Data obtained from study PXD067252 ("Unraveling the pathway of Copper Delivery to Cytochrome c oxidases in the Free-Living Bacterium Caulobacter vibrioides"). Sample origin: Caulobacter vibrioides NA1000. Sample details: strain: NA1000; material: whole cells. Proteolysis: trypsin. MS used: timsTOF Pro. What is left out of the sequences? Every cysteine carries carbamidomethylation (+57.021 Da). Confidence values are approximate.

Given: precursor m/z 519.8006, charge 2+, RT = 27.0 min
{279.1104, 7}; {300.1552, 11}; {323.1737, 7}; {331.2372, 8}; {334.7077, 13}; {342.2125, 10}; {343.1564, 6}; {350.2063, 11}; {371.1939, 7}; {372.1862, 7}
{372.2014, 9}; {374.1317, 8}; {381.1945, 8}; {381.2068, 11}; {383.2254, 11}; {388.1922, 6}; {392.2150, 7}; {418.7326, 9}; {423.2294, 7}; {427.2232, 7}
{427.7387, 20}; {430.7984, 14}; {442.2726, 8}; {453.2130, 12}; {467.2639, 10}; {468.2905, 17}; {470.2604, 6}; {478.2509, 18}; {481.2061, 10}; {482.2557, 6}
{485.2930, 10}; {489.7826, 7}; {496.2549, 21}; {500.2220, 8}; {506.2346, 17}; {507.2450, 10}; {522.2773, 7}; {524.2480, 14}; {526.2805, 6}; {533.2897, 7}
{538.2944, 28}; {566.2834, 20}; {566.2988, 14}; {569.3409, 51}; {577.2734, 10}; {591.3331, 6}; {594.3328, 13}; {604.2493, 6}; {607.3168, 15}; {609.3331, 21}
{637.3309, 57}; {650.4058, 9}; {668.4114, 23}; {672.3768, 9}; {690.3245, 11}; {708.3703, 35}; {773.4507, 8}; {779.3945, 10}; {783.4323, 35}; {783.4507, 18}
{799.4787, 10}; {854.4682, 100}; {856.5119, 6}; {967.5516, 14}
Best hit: ALADVTHLAK
Confidence: almost certain, 99%
Mods: none
Precursor error: -0.3 ppm
Intensity explained: 39%
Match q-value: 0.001
Measured neutral mass: 1037.587 Da
Cleavage: one end was not made by the enzyme
Order not fixed by the main ion series: L8-K10
Fragment annotation: y8 854.4682; y5 569.3409; y7 783.4323; b7 708.3703; y6 668.4114; y8^2+ 427.7387; y4 468.2905; y9 967.5516; y6^2+ 334.7077; internal LAD 300.1552; y8-H2O^2+ 418.7326; y6-H2O 650.4058; y3 331.2372; b4 371.1939; y7^2+ 392.2150; b5 470.2604